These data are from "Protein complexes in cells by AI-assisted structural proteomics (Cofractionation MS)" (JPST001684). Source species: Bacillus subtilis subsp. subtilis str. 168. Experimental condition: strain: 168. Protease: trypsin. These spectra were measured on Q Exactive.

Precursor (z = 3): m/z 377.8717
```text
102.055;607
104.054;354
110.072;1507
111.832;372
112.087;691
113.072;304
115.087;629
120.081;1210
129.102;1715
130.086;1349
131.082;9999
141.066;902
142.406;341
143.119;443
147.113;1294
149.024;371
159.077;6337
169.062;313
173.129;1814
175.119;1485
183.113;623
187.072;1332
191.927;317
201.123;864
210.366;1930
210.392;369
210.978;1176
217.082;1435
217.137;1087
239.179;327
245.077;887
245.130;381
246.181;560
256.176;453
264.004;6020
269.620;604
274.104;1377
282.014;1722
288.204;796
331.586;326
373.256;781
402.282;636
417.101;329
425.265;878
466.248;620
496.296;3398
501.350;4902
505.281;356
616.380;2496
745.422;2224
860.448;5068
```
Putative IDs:
- ISADEDVRVK (confidence 99%)
Modified residues: none; Theoretical neutral mass: 1130.5932 Da; Error: +0.1 ppm; Explained intensity: 35%; Bond coverage: 8 of 9; Measured neutral mass: 1130.593 Da
Fragment ions:
  147.113 y1
  246.181 y2
  402.282 y3
  501.350 y4
  616.380 y5
  745.422 y6
  860.448 y7
  466.248 y8++
  201.123 b2
  129.102 y1-H2O
  130.086 y1-NH3
  183.113 b2-H2O
  173.129 a2
  274.104 SAD internal
  102.055 immonium E
  112.087 immonium R-NH3